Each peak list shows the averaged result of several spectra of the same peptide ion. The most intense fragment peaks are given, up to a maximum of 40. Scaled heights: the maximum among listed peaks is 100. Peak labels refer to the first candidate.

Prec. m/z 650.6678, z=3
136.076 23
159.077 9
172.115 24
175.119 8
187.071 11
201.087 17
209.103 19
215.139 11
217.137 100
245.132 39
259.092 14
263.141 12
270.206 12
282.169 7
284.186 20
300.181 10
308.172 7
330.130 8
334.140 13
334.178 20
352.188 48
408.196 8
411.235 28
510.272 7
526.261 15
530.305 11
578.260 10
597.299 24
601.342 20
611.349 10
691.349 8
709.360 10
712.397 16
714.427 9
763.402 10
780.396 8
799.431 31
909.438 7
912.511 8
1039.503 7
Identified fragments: 411.235 y4, 611.349 y6 +TV, 712.397 y7 +T, 799.431 y8 +S, 912.511 y9 +L, 245.132 b2 +MI, 408.196 b3 +Y, 709.360 b6 +STL, 780.396 b7 +A, 909.438 b8 +E, 578.260 b5-H2O, 691.349 b6-H2O, 217.137 a2, 201.087 internal AE, 209.103 internal HA, 215.139 internal TL, 259.092 internal EE, 308.172 internal VHA, 330.130 internal AEE, 136.076 Y immonium
Best hit: MIYSTLAEELSTTVHALA (confident, 99%)
Elemental formula: C86H140N20O29S; Calculated mass: 1948.9816 Da; Bonds covered: 10 of 17; Protein match: DNA-binding transcriptional regulator BolA (bolA, P0ABE2); Protein positions: 59-76; Species: Escherichia coli

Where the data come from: Origin (species): Escherichia coli. The method of fragmentation was HCD.